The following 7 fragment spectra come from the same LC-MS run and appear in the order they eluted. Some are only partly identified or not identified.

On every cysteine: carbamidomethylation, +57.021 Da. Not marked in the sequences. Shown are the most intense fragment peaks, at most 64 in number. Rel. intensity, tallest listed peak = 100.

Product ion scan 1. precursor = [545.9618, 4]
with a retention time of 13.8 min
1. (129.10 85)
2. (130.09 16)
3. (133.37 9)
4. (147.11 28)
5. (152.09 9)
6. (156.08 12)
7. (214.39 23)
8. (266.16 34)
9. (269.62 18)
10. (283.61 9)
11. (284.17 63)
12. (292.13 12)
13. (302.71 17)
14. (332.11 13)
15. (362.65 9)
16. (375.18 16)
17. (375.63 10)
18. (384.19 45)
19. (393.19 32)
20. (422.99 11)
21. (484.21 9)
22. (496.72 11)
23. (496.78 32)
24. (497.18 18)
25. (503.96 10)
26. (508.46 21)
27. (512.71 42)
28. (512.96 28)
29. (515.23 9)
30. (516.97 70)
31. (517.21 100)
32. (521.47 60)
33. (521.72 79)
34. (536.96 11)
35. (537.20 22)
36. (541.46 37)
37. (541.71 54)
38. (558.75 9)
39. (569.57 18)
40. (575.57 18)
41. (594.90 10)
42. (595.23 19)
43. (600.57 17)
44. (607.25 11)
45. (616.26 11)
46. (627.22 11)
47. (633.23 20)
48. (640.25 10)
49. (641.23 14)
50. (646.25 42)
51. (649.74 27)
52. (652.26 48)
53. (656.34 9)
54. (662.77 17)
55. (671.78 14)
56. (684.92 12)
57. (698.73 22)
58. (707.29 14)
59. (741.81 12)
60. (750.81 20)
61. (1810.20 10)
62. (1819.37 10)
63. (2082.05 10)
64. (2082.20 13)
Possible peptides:
1. KDDSHSAEDS(+79.97)EDEKEDHK, possible, 60%
2. KDDSHS(+79.97)AEDSEDEKEDHK, unlikely, 35%
Annotation for the leading candidate:
129.10	y1-H2O
521.72	parent-H3PO4^4 iso1
284.17	y2
521.47	parent-H3PO4^4
541.71	parent-NH3^4
384.19	y6-H2O^2
541.46	parent-H2O^4
266.16	y2-H2O
393.19	y6^2
147.11	y1
649.74	b12-H3PO4^2
698.73	b12^2
633.23	b16^3
750.81	y13-H3PO4^2
130.09	y1-NH3
671.78	y11-H3PO4^2
707.29	y12-H3PO4^2
292.13	b5^2
684.92	y17^3
607.25	y10-H3PO4^2
515.23	y8^2
283.61	b5-NH3^2
656.34	y5
362.65	b7-NH3^2

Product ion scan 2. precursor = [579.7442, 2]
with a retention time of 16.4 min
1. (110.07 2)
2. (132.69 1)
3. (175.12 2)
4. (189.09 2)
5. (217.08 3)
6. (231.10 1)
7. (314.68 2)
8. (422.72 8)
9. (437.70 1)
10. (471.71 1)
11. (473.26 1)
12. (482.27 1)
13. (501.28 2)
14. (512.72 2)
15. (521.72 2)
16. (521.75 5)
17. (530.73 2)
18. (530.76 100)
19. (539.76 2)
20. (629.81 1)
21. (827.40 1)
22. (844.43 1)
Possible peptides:
1. SESEDS(+79.97)IRR, likely, 80%
2. SES(+79.97)EDSIRR, unlikely, 5%
Annotation for the leading candidate:
530.76	parent-H3PO4^2
422.72	y7-H3PO4^2
217.08	b2
175.12	y1
189.09	a2
314.68	y5-H3PO4^2
844.43	y7-H3PO4
471.71	y7^2

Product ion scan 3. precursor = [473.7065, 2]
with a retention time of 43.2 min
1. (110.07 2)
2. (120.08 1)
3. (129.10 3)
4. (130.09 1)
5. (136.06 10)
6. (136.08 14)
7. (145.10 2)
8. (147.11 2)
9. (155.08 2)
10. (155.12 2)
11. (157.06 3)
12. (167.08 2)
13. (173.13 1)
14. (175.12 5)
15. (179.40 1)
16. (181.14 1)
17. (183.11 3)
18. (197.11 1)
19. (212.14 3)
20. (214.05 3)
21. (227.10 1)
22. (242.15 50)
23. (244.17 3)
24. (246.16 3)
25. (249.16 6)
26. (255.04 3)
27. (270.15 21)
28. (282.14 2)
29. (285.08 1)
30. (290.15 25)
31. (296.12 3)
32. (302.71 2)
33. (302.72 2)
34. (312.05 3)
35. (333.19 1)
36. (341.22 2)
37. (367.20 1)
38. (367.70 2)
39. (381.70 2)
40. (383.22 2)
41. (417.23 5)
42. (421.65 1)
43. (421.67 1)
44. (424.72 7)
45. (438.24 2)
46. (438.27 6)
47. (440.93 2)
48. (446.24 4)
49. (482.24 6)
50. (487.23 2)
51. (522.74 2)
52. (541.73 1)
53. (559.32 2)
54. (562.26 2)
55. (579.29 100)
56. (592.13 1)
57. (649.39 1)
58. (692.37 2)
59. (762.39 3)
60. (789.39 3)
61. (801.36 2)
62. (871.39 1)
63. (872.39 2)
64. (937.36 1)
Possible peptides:
1. S(+79.97)SIPGYSR, possible, 55%
2. SS(+79.97)IPGYSR, possible, 45%
Annotation for the leading candidate:
579.29	y5
290.15	y5^2
270.15	b3-H3PO4
136.08	Imm-Y
482.24	y4
175.12	y1
762.39	y7-NH3
157.06	b2-H3PO4
255.04	b2
692.37	y6
155.08	int(PG)
562.26	y5-NH3
381.70	y7-NH3^2
367.20	b4-H3PO4

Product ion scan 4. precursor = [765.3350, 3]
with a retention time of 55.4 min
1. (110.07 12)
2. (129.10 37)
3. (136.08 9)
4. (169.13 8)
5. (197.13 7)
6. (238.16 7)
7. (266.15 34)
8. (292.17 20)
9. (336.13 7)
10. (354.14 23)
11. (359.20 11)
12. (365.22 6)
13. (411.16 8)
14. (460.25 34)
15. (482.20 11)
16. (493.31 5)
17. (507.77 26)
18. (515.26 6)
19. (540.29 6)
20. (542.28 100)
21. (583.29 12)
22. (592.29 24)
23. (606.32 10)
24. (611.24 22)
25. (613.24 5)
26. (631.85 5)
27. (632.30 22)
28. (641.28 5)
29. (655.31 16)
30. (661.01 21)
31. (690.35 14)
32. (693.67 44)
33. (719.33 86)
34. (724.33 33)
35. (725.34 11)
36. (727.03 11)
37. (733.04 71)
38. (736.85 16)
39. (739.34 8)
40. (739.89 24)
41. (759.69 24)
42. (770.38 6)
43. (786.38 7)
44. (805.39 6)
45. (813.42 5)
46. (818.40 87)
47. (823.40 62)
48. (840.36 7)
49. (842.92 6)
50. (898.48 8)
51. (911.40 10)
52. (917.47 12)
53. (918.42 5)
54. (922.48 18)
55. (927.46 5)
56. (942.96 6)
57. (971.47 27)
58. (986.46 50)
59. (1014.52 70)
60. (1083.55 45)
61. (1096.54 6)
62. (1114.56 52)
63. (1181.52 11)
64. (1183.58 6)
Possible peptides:
1. RQSS(+79.97)VTSQSQDVANLSS(+79.97)PSR, unlikely, 15%
2. RQS(+79.97)SVTSQSQDVANLSS(+79.97)PSR, unlikely, 10%
3. RQSS(+79.97)VTSQSQDVANLS(+79.97)SPSR, unlikely, 10%
4. RQSSVTS(+79.97)QSQDVANLSS(+79.97)PSR, unlikely, 10%
5. something else, possible, 55%
Annotation for the leading candidate:
359.20	y3
911.40	y8
840.36	y7
515.26	y5-H3PO4
540.29	b5-H3PO4
813.42	y8-H3PO4
613.24	y5

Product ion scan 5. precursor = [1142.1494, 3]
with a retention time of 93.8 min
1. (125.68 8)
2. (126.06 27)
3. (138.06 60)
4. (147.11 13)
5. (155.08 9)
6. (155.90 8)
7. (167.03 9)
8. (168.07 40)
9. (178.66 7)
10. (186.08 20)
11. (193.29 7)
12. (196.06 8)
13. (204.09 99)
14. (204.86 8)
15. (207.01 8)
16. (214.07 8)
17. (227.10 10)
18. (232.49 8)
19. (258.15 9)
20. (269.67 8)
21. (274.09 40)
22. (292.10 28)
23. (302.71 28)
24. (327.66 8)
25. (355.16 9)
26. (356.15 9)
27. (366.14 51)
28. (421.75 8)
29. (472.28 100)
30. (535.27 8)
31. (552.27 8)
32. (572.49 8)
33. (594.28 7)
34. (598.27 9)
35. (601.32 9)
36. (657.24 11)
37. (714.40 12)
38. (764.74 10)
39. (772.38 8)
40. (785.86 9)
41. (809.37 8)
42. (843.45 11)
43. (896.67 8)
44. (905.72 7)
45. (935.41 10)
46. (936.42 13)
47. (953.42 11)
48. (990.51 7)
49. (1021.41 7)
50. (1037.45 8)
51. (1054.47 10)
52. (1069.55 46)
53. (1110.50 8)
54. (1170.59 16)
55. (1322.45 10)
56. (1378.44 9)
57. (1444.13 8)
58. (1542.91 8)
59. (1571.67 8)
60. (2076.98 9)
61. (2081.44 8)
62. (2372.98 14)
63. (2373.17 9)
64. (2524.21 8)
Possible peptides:
1. GPAESPDEGITTT(+79.97)EGEGECEQTPEELEPVEK, possible, 40%
2. GPAESPDEGITT(+79.97)TEGEGECEQTPEELEPVEK, unlikely, 30%
3. GPAESPDEGITTTEGEGECEQT(+79.97)PEELEPVEK, unlikely, 10%
4. GPAES(+79.97)PDEGITTTEGEGECEQTPEELEPVEK, unlikely, 5%
5. something else, unlikely, 15%
Annotation for the leading candidate:
472.28	y4
1069.55	y9
1170.59	y10
147.11	y1
714.40	y6
953.42	b10
843.45	y7
1054.47	b11
935.41	b10-H2O
355.16	b4
598.27	int(PEELE)
785.86	y13-NH3^2
155.08	b2
258.15	y2-H2O
601.32	y5
356.15	int(PEE)
535.27	y9^2

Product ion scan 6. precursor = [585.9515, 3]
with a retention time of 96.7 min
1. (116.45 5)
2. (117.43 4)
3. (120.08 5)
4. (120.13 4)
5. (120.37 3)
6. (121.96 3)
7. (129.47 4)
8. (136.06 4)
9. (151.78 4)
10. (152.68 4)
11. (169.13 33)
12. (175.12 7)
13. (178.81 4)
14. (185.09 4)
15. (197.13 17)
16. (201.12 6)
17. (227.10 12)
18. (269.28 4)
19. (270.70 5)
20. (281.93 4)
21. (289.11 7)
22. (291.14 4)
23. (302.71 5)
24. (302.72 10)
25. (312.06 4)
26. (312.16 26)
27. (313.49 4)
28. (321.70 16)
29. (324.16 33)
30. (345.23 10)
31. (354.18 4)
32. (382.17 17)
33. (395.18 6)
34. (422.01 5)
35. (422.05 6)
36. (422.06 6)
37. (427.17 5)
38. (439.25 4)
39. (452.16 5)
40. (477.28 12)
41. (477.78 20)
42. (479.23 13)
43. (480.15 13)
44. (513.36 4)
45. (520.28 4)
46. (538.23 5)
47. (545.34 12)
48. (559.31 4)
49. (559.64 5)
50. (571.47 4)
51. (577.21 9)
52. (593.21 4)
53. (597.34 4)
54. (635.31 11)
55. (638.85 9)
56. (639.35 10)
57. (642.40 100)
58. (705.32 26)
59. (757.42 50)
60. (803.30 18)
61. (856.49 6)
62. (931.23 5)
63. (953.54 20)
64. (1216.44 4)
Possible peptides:
1. SGS(+79.97)PAPPEPVDPSLGLR, likely, 65%
2. S(+79.97)GSPAPPEPVDPSLGLR, unlikely, 35%
Annotation for the leading candidate:
642.40	y6
757.42	y7
169.13	int(PV-CO)
324.16	int(PPE)
312.16	int(PVD)
705.32	b8-H3PO4
953.54	y9
803.30	b8
382.17	b5-H3PO4
197.13	int(PV)
321.70	y6^2
480.15	b5
479.23	b6-H3PO4
545.34	y5
227.10	int(PE)
477.28	y9^2
635.31	int(PPEPVD)
345.23	y3
639.35	y12^2 iso1
638.85	y12^2
577.21	b6
175.12	y1
856.49	y8
201.12	int(SL)
452.16	a5
520.28	int(PPEPV)
312.06	b3
185.09	int(PS)

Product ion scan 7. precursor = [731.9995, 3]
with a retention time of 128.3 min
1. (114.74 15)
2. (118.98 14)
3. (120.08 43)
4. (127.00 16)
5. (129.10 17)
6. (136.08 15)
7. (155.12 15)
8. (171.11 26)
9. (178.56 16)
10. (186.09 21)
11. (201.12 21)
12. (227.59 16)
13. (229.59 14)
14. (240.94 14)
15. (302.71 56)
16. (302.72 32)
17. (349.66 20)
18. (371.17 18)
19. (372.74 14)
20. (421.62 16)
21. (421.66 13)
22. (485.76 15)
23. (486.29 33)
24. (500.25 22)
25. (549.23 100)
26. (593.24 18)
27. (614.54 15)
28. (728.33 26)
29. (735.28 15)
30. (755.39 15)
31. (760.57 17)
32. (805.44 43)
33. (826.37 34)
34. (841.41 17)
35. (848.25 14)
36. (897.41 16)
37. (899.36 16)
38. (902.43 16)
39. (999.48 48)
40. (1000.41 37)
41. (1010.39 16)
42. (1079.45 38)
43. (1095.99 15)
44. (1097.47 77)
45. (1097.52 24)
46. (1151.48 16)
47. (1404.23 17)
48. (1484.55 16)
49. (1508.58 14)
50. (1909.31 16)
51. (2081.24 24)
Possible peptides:
1. LSPWEDLGQAPTMDS(+79.97)PLEK, probable, 90%
Share of listed intensity explained: 47%
Bond coverage: 7 of 18
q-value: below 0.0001
Residues whose order the peaks leave open: L1-S2, P3-D6, G8-A10, M13-S15, P16-K19
Annotation:
549.23	y9^2
1097.47	y9
999.48	y9-H3PO4
1079.45	y9-H2O
1000.41	y8
486.29	y4
171.11	int(LG)
728.33	b6
1097.52	b10
500.25	y9-H3PO4^2
201.12	b2
186.09	int(GQ)
371.17	int(SPW)
841.41	b7
129.10	y1-H2O
899.36	y7
1151.48	y10-NH3
902.43	y8-H3PO4

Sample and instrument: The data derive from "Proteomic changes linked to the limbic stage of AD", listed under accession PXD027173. Source organism: Homo sapiens. Experimental condition: material: brain tissue, perirhinal cortex; clinical group: Alzheimer's disease (Braak stage III-IV); extract: Fe(III)-IMAC phosphopeptide enrichment. The digestion used trypsin. Setup: Q Exactive HF, HCD.